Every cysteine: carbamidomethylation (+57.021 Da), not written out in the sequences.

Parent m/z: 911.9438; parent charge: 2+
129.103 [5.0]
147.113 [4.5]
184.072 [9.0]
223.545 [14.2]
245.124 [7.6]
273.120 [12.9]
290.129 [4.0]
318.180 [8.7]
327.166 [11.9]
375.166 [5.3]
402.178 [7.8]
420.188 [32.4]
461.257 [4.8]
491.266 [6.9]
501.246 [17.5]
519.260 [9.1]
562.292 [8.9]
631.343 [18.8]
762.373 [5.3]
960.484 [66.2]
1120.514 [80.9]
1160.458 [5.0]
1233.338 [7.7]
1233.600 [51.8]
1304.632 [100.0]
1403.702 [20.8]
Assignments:
y1 +K	147.113
y5	631.343
y8 +PTM	960.484
y9 +C	1120.514
y10 +I	1233.600
y11 +A	1304.632
y12 +V	1403.702
b4	273.120
b5 +F	420.188
b6 +V	519.260
y1-H2O	129.103
b3-H2O	184.072
b5-H2O	402.178
b6-H2O	501.246
a4	245.124
internal AFV	318.180
Match: GSGAFVAICPTMNQIEK
How sure: 0.99
Mods: only the fixed ones
Molecular formula: C78H127N21O25S2
Calculated monoisotopic mass: 1821.8753 Da
Precursor mass error: -1.3 ppm
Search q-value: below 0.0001
Protein: Putative tRNA methyltransferase complex GCD14 subunit (NVIE_025600, A0A060HNW9)
Protein's organism: Nitrososphaera viennensis
Precursor neutral mass: 1821.873 Da

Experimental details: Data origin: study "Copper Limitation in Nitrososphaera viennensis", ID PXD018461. Sample: Nitrososphaera viennensis EN76. The study examines how the soil ammonia-oxidizing archaeon Nitrososphaera viennensis responds to copper limitation induced by the chelator TETA. Transcriptomics compared copper-limited and copper-replete cultures. Proteomics covered only two copper-limited cultures harvested on day 13, with no control proteomes. Recorded for this sample: strain: EN76; material: cells; treatment: copper limitation (TETA chelator); time: 13 days; extract: TRIzol protein extract. Peptides were generated by digestion with trypsin. Instrument for these spectra: Q Exactive Plus. The peak lists were processed by MaxQuant, which moves fragments of known charge to their 1+ m/z.